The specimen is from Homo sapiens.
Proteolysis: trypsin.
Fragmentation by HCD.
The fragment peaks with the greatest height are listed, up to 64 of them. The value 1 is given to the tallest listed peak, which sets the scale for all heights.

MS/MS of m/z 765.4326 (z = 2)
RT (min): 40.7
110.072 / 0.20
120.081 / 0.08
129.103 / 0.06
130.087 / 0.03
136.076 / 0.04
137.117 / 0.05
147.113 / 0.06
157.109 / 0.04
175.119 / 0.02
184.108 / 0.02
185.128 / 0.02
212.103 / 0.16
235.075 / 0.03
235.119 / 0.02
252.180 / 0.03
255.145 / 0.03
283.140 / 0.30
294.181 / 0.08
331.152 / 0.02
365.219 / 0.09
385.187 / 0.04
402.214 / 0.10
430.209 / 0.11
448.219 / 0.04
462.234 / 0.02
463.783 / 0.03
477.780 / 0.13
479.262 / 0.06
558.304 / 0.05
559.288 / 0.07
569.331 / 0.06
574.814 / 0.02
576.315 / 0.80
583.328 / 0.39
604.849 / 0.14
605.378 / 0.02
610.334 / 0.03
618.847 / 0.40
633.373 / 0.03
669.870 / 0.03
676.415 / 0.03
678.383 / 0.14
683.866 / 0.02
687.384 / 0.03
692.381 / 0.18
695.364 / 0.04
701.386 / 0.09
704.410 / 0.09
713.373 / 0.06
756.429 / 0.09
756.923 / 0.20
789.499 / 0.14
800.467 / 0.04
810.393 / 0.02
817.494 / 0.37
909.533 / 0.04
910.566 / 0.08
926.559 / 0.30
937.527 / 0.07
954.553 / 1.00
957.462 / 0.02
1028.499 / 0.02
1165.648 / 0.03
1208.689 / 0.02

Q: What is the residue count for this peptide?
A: 13 residues.

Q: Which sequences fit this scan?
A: RLYSLALHPNAFK, probability 99%

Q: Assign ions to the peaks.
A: 110.072: immonium H, 120.081: immonium F, 129.103: y(1)-H2O+, 130.087: y(1)-NH3+, 136.076: immonium Y, 147.113: y(1)+, 184.108: PN-CO internal, 185.128: LA internal, 212.103: PN internal, 235.119: HP internal, 252.180: b(2)-H2O+, 283.140: PNA internal, 294.181: y(2)+, 365.219: y(3)+, 430.209: PNAF internal, 462.234: y(4)-NH3+, 477.780: b(8)++, 479.262: y(4)+, 559.288: y(5)-NH3+, 574.814: b(10)-NH3++, 576.315: y(5)+, 583.328: b(10)++, 605.378: a(5)+, 610.334: b(11)-NH3++, 618.847: b(11)++, 633.373: b(5)+, 676.415: a(6)+, 678.383: y(12)-H2O++, 683.866: b(12)-NH3++, 687.384: y(12)++, 692.381: b(12)++, 704.410: b(6)+, 713.373: y(6)+, 756.429: prec-H2O++, 756.923: prec-NH3++, 789.499: a(7)+, 800.467: b(7)-NH3+, 817.494: b(7)+, 926.559: a(8)+, 937.527: b(8)-NH3+, 954.553: b(8)+, 1165.648: b(10)+

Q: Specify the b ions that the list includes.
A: b5, b6, b7, b8, b10, b11 and b12.

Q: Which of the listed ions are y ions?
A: y1, y2, y3, y4, y5, y6 and y12.

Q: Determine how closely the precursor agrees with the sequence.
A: That is an error of -0.5 ppm, since the calculated m/z is 765.4330.

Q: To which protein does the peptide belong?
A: DNA-dependent protein kinase catalytic subunit (PRKDC, P78527), residues 1062 to 1074.